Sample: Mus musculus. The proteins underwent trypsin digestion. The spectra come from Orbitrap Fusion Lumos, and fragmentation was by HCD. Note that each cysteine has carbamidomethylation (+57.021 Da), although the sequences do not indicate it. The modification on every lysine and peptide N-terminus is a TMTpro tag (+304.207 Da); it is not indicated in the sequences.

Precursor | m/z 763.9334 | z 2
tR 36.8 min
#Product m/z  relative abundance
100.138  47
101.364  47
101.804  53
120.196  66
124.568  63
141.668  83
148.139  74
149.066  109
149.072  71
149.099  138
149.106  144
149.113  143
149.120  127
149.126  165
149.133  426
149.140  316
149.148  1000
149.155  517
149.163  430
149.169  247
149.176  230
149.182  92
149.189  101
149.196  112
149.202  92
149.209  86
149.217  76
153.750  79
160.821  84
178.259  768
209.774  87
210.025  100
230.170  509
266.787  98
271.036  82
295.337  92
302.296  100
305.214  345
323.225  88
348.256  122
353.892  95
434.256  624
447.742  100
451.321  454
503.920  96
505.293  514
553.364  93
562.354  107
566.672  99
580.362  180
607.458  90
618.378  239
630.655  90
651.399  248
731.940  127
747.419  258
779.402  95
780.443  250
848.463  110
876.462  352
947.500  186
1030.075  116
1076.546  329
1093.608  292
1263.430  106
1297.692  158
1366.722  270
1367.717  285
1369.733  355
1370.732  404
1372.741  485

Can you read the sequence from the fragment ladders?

Precursor m/z = 763.9334, charge = 2+, neutral mass = 1525.852 Da.

y ions in order from the C-terminus, measured from water plus a proton (19.018):
y1 451.321: +432.303 = K(+304.21)
y2 580.362: +129.041 = E
y3 651.399: +71.037 = A
y4 780.443: +129.044 = E
y(n) 1093.608: +313.165 = a gap that this step does not resolve
Final y -> MH+: 433.25 = E with the terminal +304.21

The b ions, taken from the N-terminus, build up from a proton (1.007):
b1 434.256: +433.249 = E with the terminal +304.21
b2 505.293: +71.037 = A
b3 618.378: +113.085 = L/I
b4 747.419: +129.041 = E
b5 876.462: +129.043 = E
b6 947.500: +71.038 = A
b7 1076.546: +129.046 = E
Delta (MH+ - H2O - last b): 432.30 = K(+304.21)

The spectrum is assigned to EALEEAEK, calculated mass 1525.848 Da. The mass differences alone cannot distinguish L from I.

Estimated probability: 99%
Annotated peaks: y1 451.321, y2 580.362, y3 651.399, y4 780.443, y7 1093.608, b1 434.256, b2 505.293, b3 618.378, b4 747.419, b5 876.462, b6 947.500, b7 1076.546, y2-H2O 562.354, a5 848.463, whole tag 305.214